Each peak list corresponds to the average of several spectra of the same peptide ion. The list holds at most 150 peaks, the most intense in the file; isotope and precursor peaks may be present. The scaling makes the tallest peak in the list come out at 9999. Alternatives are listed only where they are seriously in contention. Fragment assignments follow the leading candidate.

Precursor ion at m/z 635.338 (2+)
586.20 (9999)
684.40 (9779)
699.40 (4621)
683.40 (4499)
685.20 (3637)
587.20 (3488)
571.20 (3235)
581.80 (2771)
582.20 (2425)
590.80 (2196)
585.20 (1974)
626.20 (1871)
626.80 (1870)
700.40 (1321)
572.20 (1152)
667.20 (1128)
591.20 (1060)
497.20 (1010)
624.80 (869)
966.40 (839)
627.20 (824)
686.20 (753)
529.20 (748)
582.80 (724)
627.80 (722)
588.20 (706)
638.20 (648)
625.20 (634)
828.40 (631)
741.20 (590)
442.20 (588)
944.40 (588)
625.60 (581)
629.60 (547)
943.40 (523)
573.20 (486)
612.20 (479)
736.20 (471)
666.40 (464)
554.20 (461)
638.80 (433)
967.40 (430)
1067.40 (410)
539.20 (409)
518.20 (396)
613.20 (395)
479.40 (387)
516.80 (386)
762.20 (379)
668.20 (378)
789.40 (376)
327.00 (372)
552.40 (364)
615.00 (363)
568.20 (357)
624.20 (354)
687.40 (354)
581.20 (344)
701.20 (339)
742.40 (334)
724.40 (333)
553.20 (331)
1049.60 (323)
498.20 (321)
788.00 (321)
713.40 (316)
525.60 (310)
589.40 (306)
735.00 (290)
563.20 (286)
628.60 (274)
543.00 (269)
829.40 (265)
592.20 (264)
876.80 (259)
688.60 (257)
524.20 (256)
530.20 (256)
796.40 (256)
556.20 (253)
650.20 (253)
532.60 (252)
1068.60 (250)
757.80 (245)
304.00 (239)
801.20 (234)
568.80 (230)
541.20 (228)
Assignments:
- 529.20: y5
- 586.20: y6
- 699.40: y7
- 828.40: y8
- 943.40: y9
- 442.20: b4
- 571.20: b5
- 684.40: b6
- 966.40: b9
- 1067.40: b10
- 568.20: y6-H2O
- 554.20: b5-NH3
- 667.20: b6-NH3
- 626.20: p-H2O++
- 530.20: y5 13C
- 572.20: b5 13C
- 587.20: y6 13C
- 668.20: b6-NH3 13C
- 700.40: y7 13C
- 829.40: y8 13C
- 967.40: b9 13C
- 1068.60: b10 13C
Peptide call: INVDEIGPQTLA
Match confidence: firm, 99%
Modifications: none | Molecular formula: C55H92N14O20 | Theoretical neutral mass: 1268.6612 Da | Order taken from the database: I1-V3, P8-Q9, L11-A12

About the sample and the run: This sample is of Danio rerio origin. These are CID spectra. Fragment m/z values are accurate only to about 0.5.